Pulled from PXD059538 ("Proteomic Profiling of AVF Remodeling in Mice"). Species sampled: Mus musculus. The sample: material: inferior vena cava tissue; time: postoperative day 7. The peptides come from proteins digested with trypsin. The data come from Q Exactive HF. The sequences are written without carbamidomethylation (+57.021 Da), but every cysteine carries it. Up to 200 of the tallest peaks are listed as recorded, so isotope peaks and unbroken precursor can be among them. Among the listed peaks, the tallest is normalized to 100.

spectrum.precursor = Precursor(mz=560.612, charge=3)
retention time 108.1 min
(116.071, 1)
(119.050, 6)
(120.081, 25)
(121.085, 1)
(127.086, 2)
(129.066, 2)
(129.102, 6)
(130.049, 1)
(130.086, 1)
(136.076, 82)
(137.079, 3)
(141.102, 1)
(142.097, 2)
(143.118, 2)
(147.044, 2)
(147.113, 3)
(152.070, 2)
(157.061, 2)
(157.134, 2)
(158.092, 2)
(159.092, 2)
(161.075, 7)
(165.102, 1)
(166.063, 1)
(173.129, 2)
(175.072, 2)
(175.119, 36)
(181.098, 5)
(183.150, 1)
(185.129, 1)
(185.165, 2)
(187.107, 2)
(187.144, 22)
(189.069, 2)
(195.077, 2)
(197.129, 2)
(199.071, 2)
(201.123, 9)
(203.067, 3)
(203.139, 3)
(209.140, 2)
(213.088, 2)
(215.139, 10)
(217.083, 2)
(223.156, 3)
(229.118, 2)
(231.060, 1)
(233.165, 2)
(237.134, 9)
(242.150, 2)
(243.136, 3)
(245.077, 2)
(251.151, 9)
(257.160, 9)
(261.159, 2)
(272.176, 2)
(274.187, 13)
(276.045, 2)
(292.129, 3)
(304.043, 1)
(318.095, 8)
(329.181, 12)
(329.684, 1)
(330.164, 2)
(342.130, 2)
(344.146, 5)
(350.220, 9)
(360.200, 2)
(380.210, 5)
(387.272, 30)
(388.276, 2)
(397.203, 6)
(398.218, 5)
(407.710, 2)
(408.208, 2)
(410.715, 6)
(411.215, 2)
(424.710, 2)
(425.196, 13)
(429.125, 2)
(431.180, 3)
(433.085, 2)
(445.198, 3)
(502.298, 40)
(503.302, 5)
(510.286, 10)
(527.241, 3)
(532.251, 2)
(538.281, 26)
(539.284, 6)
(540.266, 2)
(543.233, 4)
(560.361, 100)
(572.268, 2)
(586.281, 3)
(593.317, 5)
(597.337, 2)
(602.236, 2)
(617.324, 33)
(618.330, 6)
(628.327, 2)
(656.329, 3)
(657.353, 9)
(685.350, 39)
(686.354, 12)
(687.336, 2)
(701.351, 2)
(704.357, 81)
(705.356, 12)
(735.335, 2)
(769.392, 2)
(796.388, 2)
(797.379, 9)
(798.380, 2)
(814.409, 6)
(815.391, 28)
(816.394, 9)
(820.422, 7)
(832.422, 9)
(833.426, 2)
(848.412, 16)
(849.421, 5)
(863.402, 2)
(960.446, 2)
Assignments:
m/z 175.119: y1
m/z 274.187: y2
m/z 387.272: y3
m/z 502.298: y4
m/z 617.324: y5
m/z 704.357: y6
m/z 832.422: y7
m/z 189.069: b2
m/z 425.196: b4
m/z 538.281: b5
m/z 685.350: b6
m/z 848.412: b7
m/z 424.710: b7++
m/z 532.251: b9++
m/z 158.092: y1-NH3
m/z 257.160: y2-NH3
m/z 687.336: y6-NH3
m/z 814.409: y7-H2O
m/z 815.391: y7-NH3
m/z 407.710: y7-H2O++
m/z 161.075: a2
m/z 397.203: a4
m/z 510.286: a5
m/z 657.353: a6
m/z 820.422: a7
m/z 175.072: internal SD-CO
m/z 201.123: internal DI-CO
m/z 203.067: internal SD
m/z 209.140: internal VH-CO
m/z 223.156: internal HL-CO
m/z 229.118: internal DI
m/z 231.060: internal DD
m/z 233.165: internal LF-CO
m/z 237.134: internal VH
m/z 251.151: internal HL
m/z 261.159: internal LF
m/z 292.129: internal YQ
m/z 318.095: internal SDD
m/z 344.146: internal DDI
m/z 350.220: internal VHL
m/z 398.218: internal HLF
m/z 431.180: internal SDDI
m/z 120.081: imm. F
m/z 136.076: imm. Y
m/z 121.085: imm. F isotope
m/z 137.079: imm. Y isotope
m/z 388.276: y3 isotope
m/z 408.208: y7-H2O++ isotope
m/z 503.302: y4 isotope
m/z 539.284: b5 isotope
m/z 618.330: y5 isotope
m/z 686.354: b6 isotope
m/z 705.356: y6 isotope
m/z 816.394: y7-NH3 isotope
m/z 833.426: y7 isotope
m/z 849.421: b7 isotope
What it could be:
  GMVHLFYQSDDIVR [confident]
Modifications: none | Intensity explained: 69% | Bond coverage: 11 of 13 | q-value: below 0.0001 | From protein: Polyunsaturated fatty acid lipoxygenase ALOX12 (Alox12, P39655) | Residues: 477-490 | Organism: Mus musculus | Observed mass: 1678.814 Da | Order not fixed by the main ion series: G1-M2, V3-H4